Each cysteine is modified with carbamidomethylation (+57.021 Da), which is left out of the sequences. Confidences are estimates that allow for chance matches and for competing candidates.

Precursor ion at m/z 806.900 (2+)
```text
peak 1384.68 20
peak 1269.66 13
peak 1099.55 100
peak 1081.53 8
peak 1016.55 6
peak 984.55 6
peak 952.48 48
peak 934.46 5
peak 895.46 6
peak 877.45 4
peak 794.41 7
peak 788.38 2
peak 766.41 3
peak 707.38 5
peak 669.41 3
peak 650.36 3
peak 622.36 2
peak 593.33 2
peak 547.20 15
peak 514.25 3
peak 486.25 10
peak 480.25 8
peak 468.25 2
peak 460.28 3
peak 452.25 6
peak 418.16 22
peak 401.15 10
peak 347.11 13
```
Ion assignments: 480.25 y4, 593.33 y5, 650.36 y6, 707.38 y7, 794.41 y8, 895.46 y9, 952.48 y10, 1099.55 y11, 1269.66 y13, 1384.68 y14, 514.25 b5, 877.45 y9-18, 934.46 y10-18, 1081.53 y11-18
Likeliest peptide: VEDGIFGTSGGIGFT[Formyl]K
Certainty: fairly high
Competing matches: none close
Modified residues: formylation on T15 | Elemental formula: C72H109N17O25 | Calculated monoisotopic mass: 1611.7781 Da | Bond coverage: 10 of 15 | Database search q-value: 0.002 | Order taken from the database: V1-E2, G4-I5, G13-K16

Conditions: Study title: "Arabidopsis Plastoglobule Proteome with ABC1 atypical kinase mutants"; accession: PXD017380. Species: Arabidopsis thaliana. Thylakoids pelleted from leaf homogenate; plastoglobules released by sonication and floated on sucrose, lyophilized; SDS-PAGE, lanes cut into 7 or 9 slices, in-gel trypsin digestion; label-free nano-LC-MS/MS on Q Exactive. Enzyme: trypsin. Instrument for these spectra: Q Exactive.